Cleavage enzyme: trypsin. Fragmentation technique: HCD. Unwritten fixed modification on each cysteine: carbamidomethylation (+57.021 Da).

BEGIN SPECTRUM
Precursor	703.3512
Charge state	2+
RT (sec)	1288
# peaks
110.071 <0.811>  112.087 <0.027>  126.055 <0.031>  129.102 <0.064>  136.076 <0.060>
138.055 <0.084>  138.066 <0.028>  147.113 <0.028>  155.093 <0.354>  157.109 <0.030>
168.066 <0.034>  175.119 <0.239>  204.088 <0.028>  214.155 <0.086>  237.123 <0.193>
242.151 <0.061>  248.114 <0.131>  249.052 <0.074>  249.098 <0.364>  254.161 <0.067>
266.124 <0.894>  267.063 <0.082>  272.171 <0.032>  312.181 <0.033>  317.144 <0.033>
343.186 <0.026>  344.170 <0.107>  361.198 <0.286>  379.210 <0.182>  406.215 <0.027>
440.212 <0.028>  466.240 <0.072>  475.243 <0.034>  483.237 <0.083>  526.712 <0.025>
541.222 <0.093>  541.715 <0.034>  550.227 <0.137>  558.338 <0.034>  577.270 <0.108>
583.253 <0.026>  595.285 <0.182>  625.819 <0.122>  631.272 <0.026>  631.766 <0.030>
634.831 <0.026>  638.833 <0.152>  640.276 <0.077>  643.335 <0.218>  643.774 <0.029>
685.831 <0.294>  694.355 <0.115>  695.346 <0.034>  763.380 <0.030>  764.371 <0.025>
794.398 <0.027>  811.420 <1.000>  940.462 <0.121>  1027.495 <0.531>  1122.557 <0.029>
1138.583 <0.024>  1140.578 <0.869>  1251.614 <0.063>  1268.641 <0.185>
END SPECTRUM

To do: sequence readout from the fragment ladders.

The neutral mass of the precursor (m/z 703.3512, 2+) is 1404.688 Da.

y series (read from the C-terminus; start 19.018, water plus a proton):
y1 175.119: +156.101 = R
y2 312.181: +137.062 = H
y3 475.243: +163.062 = Y
y5 643.335: +168.092 = perhaps A + P (order unknown)
y7 811.420: +168.085 = perhaps A + P (order unknown)
y8 940.462: +129.042 = E
y9 1027.495: +87.033 = S
y10 1140.578: +113.083 = L/I
y11 1268.641: +128.063 = Q
What remains between the final y ion and the whole peptide (MH+)? 137.05 = H

b ladder, read from the N-terminal end, beginning with a proton (1.007):
b2 266.124: +265.117 = perhaps H + Q (order unknown)
b3 379.210: +113.086 = L/I
b4 466.240: +87.030 = S
b5 595.285: +129.045 = E
b7 763.380: +168.095 = perhaps A + P (order unknown)

That gives HQLSE[gap 168.095][gap 168.092]YHR; these steps do not settle the rest. I and L are not distinguished.

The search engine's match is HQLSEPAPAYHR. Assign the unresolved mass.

PA weighs 168.090, for the gap of 168.095.
PA weighs 168.090, for the gap of 168.092.
Whole peptide: calculated 1404.690 Da, measured 1404.688.

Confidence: 99%
Annotation: imm. H 110.071 | imm. R-NH3 112.087 | imm. Y 136.076 | y1-H2O 157.109 | y1 175.119 | int QL-CO 214.155 | int QL 242.151 | b2-H2O 248.114 | b2-NH3 249.098 | b2 266.124 | y2 312.181 | b3-H2O 361.198 | b3 379.210 | y7++ 406.215 | b4 466.240 | y3 475.243 | b5-H2O 577.270 | b5 595.285 | y11-H2O++ 625.819 | y11++ 634.831 | y5 643.335 | prec-H2O++ 694.355 | b7 763.380 | y7-NH3 794.398 | y7 811.420 | y8 940.462 | y9 1027.495 | y10-H2O 1122.557 | y10 1140.578 | y11-NH3 1251.614 | y11 1268.641